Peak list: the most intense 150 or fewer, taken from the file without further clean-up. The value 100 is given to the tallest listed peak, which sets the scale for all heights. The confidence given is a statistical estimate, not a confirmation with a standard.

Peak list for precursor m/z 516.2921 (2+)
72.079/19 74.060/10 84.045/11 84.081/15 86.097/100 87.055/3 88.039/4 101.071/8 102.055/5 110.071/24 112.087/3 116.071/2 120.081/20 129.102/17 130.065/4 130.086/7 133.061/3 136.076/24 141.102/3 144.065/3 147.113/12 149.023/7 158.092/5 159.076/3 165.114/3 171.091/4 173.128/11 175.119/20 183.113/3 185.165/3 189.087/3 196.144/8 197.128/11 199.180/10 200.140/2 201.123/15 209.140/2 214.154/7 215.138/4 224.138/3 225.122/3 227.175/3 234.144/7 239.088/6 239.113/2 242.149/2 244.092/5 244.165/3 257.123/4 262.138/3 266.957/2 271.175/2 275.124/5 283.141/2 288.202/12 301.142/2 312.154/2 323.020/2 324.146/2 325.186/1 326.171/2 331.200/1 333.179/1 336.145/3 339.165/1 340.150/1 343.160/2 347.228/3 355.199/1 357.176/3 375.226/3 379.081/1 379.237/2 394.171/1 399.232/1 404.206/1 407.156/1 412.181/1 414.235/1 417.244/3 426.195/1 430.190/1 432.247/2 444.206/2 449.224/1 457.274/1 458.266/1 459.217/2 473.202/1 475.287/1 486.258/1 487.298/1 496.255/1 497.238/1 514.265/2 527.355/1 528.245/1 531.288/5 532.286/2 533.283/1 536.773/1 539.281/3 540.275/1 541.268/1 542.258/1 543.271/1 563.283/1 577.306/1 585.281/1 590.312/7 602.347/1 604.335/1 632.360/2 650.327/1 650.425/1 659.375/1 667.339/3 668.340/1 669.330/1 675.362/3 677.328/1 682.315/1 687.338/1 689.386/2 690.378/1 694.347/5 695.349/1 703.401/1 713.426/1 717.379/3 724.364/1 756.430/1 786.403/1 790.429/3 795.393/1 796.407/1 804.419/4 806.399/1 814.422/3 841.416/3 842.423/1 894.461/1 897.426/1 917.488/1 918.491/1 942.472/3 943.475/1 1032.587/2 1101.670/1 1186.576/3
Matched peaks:
- y_1, 147.113
- y_2, 234.144
- y_3, 347.228
- y_4, 475.287
- y_5, 590.312
- y_6, 689.386
- y_7, 790.429
- b_2, 242.149
- y_1-H2O, 129.102
- y_1-NH3, 130.086
- y_4-H2O, 457.274
- b_2-H2O, 224.138
- b_2-NH3, 225.122
- b_3-H2O, 325.186
- b_3-NH3, 326.171
- b_5-H2O, 539.281
- b_6-H2O, 667.339
- a_1, 101.071
- a_2, 214.154
- internal VDQ, 343.160
- internal DQL, 357.176
- internal TVDQ, 444.206
- imm(V), 72.079
- imm(T), 74.060
- imm(Q-NH3), 84.045
- imm(K-NH3), 84.081
- imm(L/I), 86.097
- imm(D), 88.039
- b_6-H2O M+1, 668.340
Peptide call: QLTVDQLSK
Probability: 0.99
Modified residues: none; Theoretical neutral mass: 1030.5659 Da; Precursor error: +3.7 ppm; Intensity explained: 41%; Bond coverage: 7 of 8; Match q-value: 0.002; Precursor neutral mass: 1030.570 Da

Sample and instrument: Sample source (organism): Schistosoma mansoni. Sample details: material: male head; time: adult, 45 days after mouse infection; sex: male. Protein cleavage by trypsin.